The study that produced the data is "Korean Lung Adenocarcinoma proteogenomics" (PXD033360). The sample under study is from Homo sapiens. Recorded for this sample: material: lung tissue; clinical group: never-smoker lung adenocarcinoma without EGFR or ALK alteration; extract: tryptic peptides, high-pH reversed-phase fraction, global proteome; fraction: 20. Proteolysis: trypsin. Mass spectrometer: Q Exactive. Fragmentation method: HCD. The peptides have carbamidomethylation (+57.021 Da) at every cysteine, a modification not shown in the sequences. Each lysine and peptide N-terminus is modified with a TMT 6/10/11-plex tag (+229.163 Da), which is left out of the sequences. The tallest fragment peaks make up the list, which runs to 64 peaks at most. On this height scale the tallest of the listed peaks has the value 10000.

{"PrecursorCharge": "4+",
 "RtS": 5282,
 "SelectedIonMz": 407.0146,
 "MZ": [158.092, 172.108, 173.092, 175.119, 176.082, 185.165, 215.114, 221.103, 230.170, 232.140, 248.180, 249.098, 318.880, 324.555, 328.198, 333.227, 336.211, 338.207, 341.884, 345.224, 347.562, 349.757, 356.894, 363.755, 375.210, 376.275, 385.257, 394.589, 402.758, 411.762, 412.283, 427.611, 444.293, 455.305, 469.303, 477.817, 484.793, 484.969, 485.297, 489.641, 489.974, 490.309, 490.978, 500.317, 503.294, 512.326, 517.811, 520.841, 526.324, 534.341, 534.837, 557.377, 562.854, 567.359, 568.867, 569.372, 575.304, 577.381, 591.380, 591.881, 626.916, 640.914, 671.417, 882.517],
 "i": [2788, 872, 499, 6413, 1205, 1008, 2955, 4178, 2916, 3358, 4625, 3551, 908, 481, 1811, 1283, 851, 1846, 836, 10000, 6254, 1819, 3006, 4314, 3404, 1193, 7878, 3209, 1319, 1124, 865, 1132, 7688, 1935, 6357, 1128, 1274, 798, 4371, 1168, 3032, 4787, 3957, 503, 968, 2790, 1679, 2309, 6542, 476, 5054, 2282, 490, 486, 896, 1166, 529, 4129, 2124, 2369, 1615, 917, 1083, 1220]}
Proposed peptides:
1. KRPNNLVIGR	almost certain, 99%
Formula: C66[13C]8H131N21[15N]2O17
Precursor error: -0.6 ppm
Matched intensity: 50%
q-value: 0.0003
Precursor neutral mass: 1624.029 Da
Peak labels: 158.092 y1-NH3 | 175.119 y1 | 215.114 y2-NH3 | 230.170 cleaved tag | 232.140 y2 | 318.880 b4^3+ | 328.198 y3-NH3 | 336.211 y6^2+ | 345.224 y3 | 356.894 b5^3+ | 363.755 b2-NH3^2+ | 394.589 b6^3+ | 402.758 precursor-NH3^4+ | 412.283 b3-NH3^2+ | 427.611 b7^3+ | 444.293 y4 | 469.303 b4-NH3^2+ | 477.817 b4^2+ | 526.324 b5-NH3^2+ | 534.837 b5^2+ | 557.377 y5 | 591.380 b6^2+ | 591.881 b6^2+ M+1 | 640.914 b7^2+ | 671.417 y6 | 882.517 y8